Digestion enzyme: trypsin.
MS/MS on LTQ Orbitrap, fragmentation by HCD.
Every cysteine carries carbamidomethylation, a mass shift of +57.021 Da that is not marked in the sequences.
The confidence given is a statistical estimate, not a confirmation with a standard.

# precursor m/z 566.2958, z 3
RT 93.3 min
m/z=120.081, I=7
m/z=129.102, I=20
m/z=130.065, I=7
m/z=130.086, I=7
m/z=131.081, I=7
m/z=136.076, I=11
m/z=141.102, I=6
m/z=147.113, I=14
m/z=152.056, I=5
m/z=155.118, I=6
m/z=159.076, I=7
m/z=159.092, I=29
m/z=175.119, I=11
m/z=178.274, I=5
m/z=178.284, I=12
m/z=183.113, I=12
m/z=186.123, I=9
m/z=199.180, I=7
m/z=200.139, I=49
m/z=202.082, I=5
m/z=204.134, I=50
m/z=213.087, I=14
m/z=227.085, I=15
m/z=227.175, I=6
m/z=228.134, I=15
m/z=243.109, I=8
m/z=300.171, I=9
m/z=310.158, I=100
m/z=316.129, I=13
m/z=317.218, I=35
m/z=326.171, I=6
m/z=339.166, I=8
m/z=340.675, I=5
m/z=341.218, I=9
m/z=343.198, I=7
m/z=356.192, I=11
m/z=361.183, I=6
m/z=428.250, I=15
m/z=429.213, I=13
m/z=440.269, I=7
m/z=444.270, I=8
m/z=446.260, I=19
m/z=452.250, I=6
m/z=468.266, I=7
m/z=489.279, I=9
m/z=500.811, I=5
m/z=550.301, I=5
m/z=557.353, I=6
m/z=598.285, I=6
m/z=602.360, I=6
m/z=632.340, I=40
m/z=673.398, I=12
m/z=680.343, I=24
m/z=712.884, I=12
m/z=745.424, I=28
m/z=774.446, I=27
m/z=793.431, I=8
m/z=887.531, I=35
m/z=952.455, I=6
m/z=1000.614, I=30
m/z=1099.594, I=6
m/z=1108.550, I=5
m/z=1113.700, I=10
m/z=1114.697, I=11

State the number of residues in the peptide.
The peptide is 13 residues long.

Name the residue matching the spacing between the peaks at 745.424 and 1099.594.
The gap equals 354.170 and corresponds to lysine (K) with biotinylation, which has a residue mass of 354.173.

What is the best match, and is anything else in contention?
ASNPDLK(bio)LWEIGK
P(correct): 0.90

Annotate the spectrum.
y1-H2O (129.102); y1-NH3 (130.086); a2 (131.081); y1 (147.113); b2 (159.076); imm. W (159.092); y2-H2O (186.123); y2 (204.134); y3 (317.218); PDL internal (326.171); y4-H2O (428.250); LWE internal (429.213); y4 (446.260); y7 2+ (550.301); b6 (598.285); y5 (632.340); PDLK(bio) internal (680.343); y10 2+ (712.884); y6 (745.424); PDLK(bio)L internal (793.431); b7 (952.455); y7 (1099.594)

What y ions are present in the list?
y1, y2, y3, y4, y5, y6, y7 and y10.

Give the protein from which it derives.
SWI/SNF-related matrix-associated actin-dependent regulator of chromatin subfamily E member 1 (Smarce1, O54941), residues 86 to 98.

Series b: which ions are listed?
b2, b6 and b7.